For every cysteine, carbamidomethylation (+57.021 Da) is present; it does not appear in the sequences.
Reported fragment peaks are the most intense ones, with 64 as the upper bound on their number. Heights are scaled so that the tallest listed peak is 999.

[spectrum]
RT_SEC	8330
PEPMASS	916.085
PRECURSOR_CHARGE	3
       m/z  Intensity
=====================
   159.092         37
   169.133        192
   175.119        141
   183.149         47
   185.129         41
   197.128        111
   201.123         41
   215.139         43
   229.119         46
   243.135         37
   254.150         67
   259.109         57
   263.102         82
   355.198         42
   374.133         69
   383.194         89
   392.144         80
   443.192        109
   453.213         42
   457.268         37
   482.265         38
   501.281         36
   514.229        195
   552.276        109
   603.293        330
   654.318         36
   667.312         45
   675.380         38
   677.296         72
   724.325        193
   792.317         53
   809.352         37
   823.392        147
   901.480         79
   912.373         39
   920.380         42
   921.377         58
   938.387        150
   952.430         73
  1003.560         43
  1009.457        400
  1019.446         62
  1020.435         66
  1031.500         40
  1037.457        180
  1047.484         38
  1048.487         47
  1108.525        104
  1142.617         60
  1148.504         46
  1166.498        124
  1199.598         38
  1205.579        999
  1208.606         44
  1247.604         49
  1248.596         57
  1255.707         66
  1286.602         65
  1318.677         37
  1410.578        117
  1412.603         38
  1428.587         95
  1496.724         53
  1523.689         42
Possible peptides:
* QPYAAYDEVEFDIPVGEVGDVYDR (99%)
Modified residues: none
Elemental formula: C124H176N28O43
Calculated mass: 2745.2446 Da
Intensity explained: 76%
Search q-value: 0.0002
Protein's organism: Aquifex aeolicus
Identified fragments: 169.133 is internal PV-CO | 175.119 is y1 | 197.128 is internal PV | 201.123 is internal EV-CO | 229.119 is internal EV | 254.150 is internal PVG | 263.102 is internal FD | 374.133 is internal EFD-H2O | 383.194 is internal PVGE | 392.144 is internal EFD | 443.192 is b4-NH3 | 453.213 is y3 | 514.229 is b5-NH3 | 552.276 is y4 | 603.293 is y11^2 | 677.296 is b6-NH3 | 724.325 is y6 | 792.317 is b7-NH3 | 809.352 is b7 | 823.392 is y7 | 920.380 is b8-H2O | 938.387 is b8 | 952.430 is y8 | 1009.457 is y9 | 1019.446 is b9-H2O | 1020.435 is b9-NH3 | 1037.457 is b9 | 1108.525 is y10 | 1166.498 is b10 | 1205.579 is y11 | 1410.578 is b12-H2O | 1428.587 is b12

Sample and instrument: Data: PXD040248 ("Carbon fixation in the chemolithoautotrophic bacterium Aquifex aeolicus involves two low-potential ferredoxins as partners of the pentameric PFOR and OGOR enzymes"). In terms of species, the sample is from Aquifex aeolicus. Cells lysed, total soluble and membrane proteins solubilised in 5% SDS, trypsin digested on S-Trap micro columns; nano-LC C18 (EASY-spray) on Q Exactive Plus, top-10 data-dependent acquisition, Proteome Discoverer/Sequest search. Digestion protease: trypsin. The fragmentation method was HCD.